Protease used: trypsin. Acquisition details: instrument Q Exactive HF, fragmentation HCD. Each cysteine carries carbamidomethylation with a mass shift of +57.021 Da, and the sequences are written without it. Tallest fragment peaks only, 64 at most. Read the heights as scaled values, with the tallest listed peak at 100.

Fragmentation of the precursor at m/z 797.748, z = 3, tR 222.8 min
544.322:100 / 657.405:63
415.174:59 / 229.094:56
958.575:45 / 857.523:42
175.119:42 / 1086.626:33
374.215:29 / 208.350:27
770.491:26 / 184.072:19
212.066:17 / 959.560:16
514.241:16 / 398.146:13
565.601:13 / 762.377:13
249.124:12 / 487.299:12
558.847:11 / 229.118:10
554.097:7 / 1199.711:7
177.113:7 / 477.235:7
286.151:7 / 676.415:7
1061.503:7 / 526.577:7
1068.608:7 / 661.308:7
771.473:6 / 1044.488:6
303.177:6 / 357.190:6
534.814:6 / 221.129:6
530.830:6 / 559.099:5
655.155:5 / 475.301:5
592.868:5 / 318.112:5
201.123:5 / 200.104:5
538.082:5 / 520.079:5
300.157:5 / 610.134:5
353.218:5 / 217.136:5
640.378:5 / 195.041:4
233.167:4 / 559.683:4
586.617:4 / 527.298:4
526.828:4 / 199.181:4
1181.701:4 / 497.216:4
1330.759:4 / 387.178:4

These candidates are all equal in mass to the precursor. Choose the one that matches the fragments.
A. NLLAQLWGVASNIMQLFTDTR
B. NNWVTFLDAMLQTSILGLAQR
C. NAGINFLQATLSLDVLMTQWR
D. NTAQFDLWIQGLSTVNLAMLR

Best fit: B
The number of matched b and y ions is 1 for A, 16 for B, 1 for C and 1 for D.

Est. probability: 99%
Labelled peaks: 175.119 -> y1; 200.104 -> internal AQ; 201.123 -> internal VT; 212.066 -> b2-NH3; 221.129 -> internal TF-CO; 229.094 -> b2; 229.118 -> internal LD; 249.124 -> internal TF; 286.151 -> y2-NH3; 300.157 -> internal LDA; 303.177 -> y2; 318.112 -> internal DAM; 357.190 -> y3-NH3; 374.215 -> y3; 387.178 -> a3; 398.146 -> b3-NH3; 415.174 -> b3; 477.235 -> internal TFLD; 487.299 -> y4; 497.216 -> b4-NH3; 514.241 -> b4; 527.298 -> y5-NH3; 534.814 -> y10-H2O^2; 544.322 -> y5; 640.378 -> y6-NH3; 657.405 -> y6; 770.491 -> y7; 857.523 -> y8; 958.575 -> y9; 1044.488 -> b9-NH3; 1061.503 -> b9; 1068.608 -> y10-H2O; 1086.626 -> y10; 1181.701 -> y11-H2O; 1199.711 -> y11; 1330.759 -> y12